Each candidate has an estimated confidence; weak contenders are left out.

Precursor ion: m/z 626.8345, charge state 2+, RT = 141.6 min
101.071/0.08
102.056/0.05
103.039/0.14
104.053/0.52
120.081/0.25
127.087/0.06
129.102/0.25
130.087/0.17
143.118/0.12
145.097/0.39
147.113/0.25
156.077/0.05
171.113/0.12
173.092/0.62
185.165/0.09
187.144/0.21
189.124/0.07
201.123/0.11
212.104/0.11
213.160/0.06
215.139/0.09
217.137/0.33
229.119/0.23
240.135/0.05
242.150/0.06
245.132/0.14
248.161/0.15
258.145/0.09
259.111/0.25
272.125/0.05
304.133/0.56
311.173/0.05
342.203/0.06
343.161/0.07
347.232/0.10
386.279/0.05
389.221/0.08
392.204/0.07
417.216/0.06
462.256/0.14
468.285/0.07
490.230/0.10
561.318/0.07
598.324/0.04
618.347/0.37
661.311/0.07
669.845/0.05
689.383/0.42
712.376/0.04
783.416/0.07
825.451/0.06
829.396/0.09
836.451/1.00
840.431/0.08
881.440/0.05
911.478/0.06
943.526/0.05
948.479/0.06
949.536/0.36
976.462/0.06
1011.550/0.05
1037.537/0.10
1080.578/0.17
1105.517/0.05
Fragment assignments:
ion	m/z
y1 +K	147.113
y2 +T	248.161
y3 +V	347.232
y4 +D	462.256
y6 +GV	618.347
y7 +A	689.383
y8 +F	836.451
y9 +I	949.536
y10 +M	1080.578
b2 +TA	173.092
b3 +M	304.133
b4 +I	417.216
y1-H2O	129.102
y1-NH3	130.087
a2	145.097
a4	389.221
VT internal	201.123
MI-CO internal	217.137
MI internal	245.132
GVD internal	272.125
AGVD internal	343.161
imm. M	104.053
imm. F	120.081
Peptide: TAMIFAGVDVTK (very strong)
Chemical formula: C56H93N13O17S; Monoisotopic mass: 1251.6533 Da; Protein match: Succinate dehydrogenase [ubiquinone] flavoprotein subunit, mitochondrial (SDHA, P31040); Protein's organism: Homo sapiens; Observed mass: 1251.654 Da

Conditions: The biological material was derived from Homo sapiens. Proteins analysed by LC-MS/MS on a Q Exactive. The sample: method: Q Exactive, LC-MS/MS. The fragments were produced by HCD.